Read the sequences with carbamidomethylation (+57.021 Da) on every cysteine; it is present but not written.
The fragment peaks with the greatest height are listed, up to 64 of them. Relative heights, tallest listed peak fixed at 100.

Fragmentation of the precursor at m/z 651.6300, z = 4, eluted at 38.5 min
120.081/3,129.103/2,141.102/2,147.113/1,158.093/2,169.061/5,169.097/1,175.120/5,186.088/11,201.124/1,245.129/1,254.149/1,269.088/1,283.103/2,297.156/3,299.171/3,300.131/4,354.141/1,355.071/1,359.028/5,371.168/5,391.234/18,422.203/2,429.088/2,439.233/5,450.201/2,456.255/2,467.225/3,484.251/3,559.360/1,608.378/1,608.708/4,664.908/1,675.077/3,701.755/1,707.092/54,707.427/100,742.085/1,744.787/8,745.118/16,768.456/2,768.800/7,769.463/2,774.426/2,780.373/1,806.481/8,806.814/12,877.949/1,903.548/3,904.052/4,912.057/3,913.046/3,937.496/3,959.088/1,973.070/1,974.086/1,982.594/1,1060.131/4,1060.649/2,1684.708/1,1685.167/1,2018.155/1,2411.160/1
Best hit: GQNALPAQPAGLRPPKPPRPASLLR as its M+1 isotope
How sure: 0.90
Molecular formula: C116H196N38O30 | Monoisotopic mass: 2601.4980 Da | Matched intensity: 76% | Cleavages seen: 8 of 24 | Protein: DnaJ homolog subfamily B member 6 (DNAJB6, O75190) | Residues: 246-270 | Neutral mass: 2602.491 Da (M+1 peak) | Residues the ladder does not order: G1-Q2, P6-Q8, P9-R13, P14-P20, A21-L24
Peak assignments: y1 +R = 175.120, y5 = 559.360, y12^2 = 664.908, y17^2 = 912.057, y17^3 = 608.378, y20^2 +PAQ = 1060.131, y20^3 = 707.092, y21^3 +L = 744.787, y22^3 +A = 768.456, y23^3 +N = 806.481, b2 +GQ = 186.088, b3 +N = 300.131, b4 +A = 371.168, b5 +L = 484.251, y17-NH3^2 = 903.548, b2-NH3 = 169.061, b3-NH3 = 283.103, b4-NH3 = 354.141, b5-NH3 = 467.225, a2 = 158.093, a5 = 456.255, int PAQ = 297.156, int NAL = 299.171, y17^3 isotope = 608.708, y20^3 isotope = 707.427, y21^3 isotope = 745.118, y23^3 isotope = 806.814, y17-NH3^2 isotope = 904.052

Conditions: Source organism: Homo sapiens. The protease here was trypsin. Fragmentation = HCD.